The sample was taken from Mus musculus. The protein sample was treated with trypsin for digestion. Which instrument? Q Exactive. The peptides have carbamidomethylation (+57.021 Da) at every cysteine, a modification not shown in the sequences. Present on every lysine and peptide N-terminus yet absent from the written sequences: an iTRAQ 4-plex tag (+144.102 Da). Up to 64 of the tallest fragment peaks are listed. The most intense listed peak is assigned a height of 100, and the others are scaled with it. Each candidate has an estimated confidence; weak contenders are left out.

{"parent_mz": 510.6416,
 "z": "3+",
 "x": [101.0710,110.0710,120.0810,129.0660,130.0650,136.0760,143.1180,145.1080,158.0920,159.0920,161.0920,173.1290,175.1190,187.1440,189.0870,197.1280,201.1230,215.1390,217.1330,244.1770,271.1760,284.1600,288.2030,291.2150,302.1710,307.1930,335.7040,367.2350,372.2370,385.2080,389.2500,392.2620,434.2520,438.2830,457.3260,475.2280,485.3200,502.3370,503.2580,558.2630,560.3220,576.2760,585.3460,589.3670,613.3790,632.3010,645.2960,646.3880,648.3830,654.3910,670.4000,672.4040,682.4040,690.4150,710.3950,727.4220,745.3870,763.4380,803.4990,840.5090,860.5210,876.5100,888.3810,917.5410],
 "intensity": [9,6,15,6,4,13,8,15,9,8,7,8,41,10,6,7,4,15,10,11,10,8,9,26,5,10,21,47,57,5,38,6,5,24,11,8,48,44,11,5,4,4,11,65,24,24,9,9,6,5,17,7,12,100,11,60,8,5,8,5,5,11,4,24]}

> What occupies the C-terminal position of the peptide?
R = arginine.

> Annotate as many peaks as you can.
imm. Q	101.0710
intact tag	145.1080
y1-NH3	158.0920
int. TS-CO	161.0920
int. SI-CO	173.1290
y1	175.1190
int. IT-CO	187.1440
int. TS	189.0870
int. IT-H2O	197.1280
int. SI	201.1230
int. IT	215.1390
b1	244.1770
y2-NH3	271.1760
int. ITS-H2O	284.1600
y2	288.2030
int. ITS	302.1710
b2	372.2370
y3	389.2500
a3	457.3260
b3	485.3200
y4	502.3370
y5	589.3670
b4	613.3790
b5	670.4000
y6-H2O	672.4040
y6	690.4150
b6-NH3	710.3950
b6	727.4220
y7	803.4990
b7	840.5090
y8	860.5210
y9	917.5410

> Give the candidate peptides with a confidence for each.
VQLQGGITSITLR
ID confidence: 99%

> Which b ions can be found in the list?
b1, b2, b3, b4, b5, b6 and b7.

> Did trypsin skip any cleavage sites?
None.

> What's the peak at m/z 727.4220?
The peak at m/z 727.4220 is b6: the first 6 residues (VQLQGG), charge 1+.

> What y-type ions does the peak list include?
y1, y2, y3, y4, y5, y6, y7, y8 and y9.